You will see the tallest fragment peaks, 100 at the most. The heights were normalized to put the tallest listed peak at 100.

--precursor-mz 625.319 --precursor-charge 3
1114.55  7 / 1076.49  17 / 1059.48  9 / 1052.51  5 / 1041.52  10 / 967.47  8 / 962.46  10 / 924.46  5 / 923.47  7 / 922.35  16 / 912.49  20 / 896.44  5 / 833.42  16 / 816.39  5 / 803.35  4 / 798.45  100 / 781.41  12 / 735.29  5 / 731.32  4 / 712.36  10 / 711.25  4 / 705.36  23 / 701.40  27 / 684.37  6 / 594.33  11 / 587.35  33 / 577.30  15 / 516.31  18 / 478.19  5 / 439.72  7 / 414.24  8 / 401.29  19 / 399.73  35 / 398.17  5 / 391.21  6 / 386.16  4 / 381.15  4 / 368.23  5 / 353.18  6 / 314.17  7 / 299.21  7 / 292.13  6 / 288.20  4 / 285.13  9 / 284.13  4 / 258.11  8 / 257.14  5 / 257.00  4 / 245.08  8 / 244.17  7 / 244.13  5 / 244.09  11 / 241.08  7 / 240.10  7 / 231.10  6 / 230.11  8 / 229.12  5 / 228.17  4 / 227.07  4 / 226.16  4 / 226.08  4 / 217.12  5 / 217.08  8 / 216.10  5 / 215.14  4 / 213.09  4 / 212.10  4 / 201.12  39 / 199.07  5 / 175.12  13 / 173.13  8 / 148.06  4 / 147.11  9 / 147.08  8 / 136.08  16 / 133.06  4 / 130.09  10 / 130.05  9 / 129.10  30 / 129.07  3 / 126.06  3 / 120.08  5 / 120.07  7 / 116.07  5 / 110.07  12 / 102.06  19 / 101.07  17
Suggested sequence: KVADYQQENPNADIIR
How sure: 99%
Modifications: none
Monoisotopic mass: 1872.9330 Da
Explained intensity: 64%
Backbone bonds with an ion: 14 of 15
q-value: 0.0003
From protein: LL-diaminopimelate aminotransferase (dapL, A0ABX6JCH6)
Protein positions: 23-38
Neutral mass: 1872.935 Da
Order taken from the database: K1-V2
What each peak is: 101.07 is immonium Q, 102.06 is immonium E, 136.08 is immonium Y, 175.12 is y1, 201.12 is int(DI-CO), 212.10 is int(NP), 216.10 is int(EN-CO), 226.08 is int(EN-H2O), 228.17 is b2, 229.12 is int(DI), 230.11 is int(QE-CO), 240.10 is int(QE-H2O), 244.09 is int(EN), 258.11 is int(QE), 288.20 is y2, 292.13 is int(YQ), 299.21 is b3, 353.18 is b6²⁺, 391.21 is y7-NH3²⁺, 398.17 is int(PNAD), 399.73 is y7²⁺, 401.29 is y3, 414.24 is b4, 478.19 is int(ADYQ), 516.31 is y4, 577.30 is b5, 587.35 is y5, 684.37 is y6-NH3, 701.40 is y6, 705.36 is b6, 781.41 is y7-NH3, 798.45 is y7, 816.39 is b7-NH3, 833.42 is b7, 912.49 is y8, 962.46 is b8, 1041.52 is y9, 1059.48 is b9-NH3, 1076.49 is b9

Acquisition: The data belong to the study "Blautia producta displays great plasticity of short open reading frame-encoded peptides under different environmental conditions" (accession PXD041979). The sample analysed here came from Blautia producta ATCC 27340 = DSM 2950. Cells were lysed by freeze-thaw in guanidine buffer. Large proteins were depleted by ACN precipitation with NaCl/TFA (acidic) or TEAB (basic). Samples were trypsin-digested for bottom-up C18 nanoLC-MS/MS (Q Exactive Plus, DDA HCD) or run intact by top-down C4 LC-FAIMS-MS/MS (Orbitrap Fusion Lumos). Recorded for this sample: strain: DSM 2950; genome: CP039126; material: cells; time: exponential phase; medium: YCFA; extract: low-molecular-weight fraction, basic depletion (ACN/TEAB). Protease for the digest: trypsin. Tandem mass spectra were obtained by HCD.